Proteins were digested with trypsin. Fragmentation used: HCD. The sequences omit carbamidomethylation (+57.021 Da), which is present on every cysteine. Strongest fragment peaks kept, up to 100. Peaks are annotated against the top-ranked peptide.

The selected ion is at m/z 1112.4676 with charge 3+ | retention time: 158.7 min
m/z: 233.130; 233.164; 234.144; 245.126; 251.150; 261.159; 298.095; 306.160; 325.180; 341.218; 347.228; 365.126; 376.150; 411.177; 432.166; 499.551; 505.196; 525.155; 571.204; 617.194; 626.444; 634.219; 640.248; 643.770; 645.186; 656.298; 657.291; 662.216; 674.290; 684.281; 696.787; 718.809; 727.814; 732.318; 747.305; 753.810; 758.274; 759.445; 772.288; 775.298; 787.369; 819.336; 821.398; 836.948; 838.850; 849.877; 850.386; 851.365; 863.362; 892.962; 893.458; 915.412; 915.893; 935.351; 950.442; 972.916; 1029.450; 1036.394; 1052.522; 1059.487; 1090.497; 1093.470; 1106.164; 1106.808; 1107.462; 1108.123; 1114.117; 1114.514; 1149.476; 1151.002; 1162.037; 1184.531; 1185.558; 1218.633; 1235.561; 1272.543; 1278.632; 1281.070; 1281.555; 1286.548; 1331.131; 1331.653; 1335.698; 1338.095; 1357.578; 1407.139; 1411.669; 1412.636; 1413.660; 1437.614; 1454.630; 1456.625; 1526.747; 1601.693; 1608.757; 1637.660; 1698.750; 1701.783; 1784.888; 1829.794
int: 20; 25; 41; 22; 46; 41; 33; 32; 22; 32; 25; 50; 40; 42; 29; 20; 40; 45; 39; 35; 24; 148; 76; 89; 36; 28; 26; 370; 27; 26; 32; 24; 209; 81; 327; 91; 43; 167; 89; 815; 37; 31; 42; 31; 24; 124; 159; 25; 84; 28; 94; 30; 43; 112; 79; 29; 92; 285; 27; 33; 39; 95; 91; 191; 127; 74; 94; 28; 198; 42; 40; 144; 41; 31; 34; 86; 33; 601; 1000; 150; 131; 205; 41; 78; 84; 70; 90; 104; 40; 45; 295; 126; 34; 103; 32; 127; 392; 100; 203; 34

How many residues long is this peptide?
The peptide has 26 residues.

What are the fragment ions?
y5 = 772.288, y6 +Y = 935.351, y7 +T = 1036.394, y8 +L = 1149.476, y9 +H = 1286.548, y9^2 = 643.770, y10 +A = 1357.578, y11 +P = 1454.630, y11^2 = 727.814, y12 +F = 1601.693, y13 +P = 1698.750, y13^2 = 849.877, y14 +M = 1829.794, y14^2 = 915.412, y17^2 +ELN = 1093.470, y18^2 +D = 1151.002, y20^2 +PY = 1281.070, b3 +CGF = 365.126, b4 +C = 525.155, b5 +H = 662.216, b6 +I = 775.298, b10^2 = 640.248, b11^2 +L = 696.787, b12^2 +N = 753.810, b13 +M = 1637.660, b13^2 = 819.336, y3-17 = 432.166, y11-17 = 1437.614, y11-18^2 = 718.809, y20-17^2 = 1272.543, a5 = 634.219, a6 = 747.305, parent-17^3 = 1106.808, int PF = 245.126, int HI = 251.150, int CH = 298.095, int PYD = 376.150, int CHI = 411.177, int PYDE = 505.196, int PYDELN = 732.318, y13^2 M+1 = 850.386

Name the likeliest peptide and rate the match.
CGFCHIPYDELNMPFPAHLTYCYNCR
Estimated probability: 0.99